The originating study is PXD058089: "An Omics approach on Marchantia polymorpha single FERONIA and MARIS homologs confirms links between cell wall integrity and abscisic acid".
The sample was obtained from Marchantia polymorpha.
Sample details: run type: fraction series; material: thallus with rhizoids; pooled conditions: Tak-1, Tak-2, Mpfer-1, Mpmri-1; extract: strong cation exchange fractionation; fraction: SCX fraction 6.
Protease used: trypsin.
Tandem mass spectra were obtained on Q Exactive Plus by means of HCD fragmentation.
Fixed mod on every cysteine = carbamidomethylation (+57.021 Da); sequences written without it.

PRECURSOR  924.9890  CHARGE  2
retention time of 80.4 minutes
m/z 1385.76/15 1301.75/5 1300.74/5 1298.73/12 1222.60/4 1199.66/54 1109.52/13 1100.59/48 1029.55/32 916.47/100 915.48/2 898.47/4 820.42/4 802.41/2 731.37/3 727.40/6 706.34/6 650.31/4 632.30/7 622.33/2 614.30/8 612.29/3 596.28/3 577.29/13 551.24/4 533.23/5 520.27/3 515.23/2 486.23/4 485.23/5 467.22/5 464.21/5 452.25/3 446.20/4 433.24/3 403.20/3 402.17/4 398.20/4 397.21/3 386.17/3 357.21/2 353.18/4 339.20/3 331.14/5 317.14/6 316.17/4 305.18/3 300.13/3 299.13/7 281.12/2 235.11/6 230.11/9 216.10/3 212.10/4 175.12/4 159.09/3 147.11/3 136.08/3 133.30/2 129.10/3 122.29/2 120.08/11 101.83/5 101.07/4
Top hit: FSTQSVVALPLEGSQSAK (0.99)
Molecular formula: C81H133N21O28
Calculated mass: 1847.9629 Da
Share of listed intensity explained: 76%
Bond coverage: 13 of 17
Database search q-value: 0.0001
Species: Marchantia polymorpha
Measured neutral mass: 1847.963 Da
Order taken from the database: F1-S2, T3-Q4, P10-L11, S16-A17
Peak identities: {"916.47": "y9", "1199.66": "y12", "1100.59": "y11", "1029.55": "y10", "1385.76": "y14", "577.29": "y6", "1298.73": "y13", "120.08": "immonium F", "230.11": "int(TQ)", "299.13": "int(STQ-H2O)", "632.30": "b6-H2O", "317.14": "int(STQ)", "235.11": "b2", "706.34": "y7", "533.23": "b5-H2O", "464.21": "b4", "650.31": "b6", "551.24": "b5", "101.07": "immonium Q", "446.20": "b4-H2O", "212.10": "int(TQ-H2O)", "898.47": "y9-H2O", "820.42": "b8", "216.10": "int(QS)", "433.24": "y4", "147.11": "y1", "305.18": "y3", "520.27": "y5", "129.10": "y1-H2O", "612.29": "int(PLEGSQ)", "397.21": "int(PLEG)", "731.37": "b7-H2O", "802.41": "b8-H2O", "357.21": "int(SVVA)"}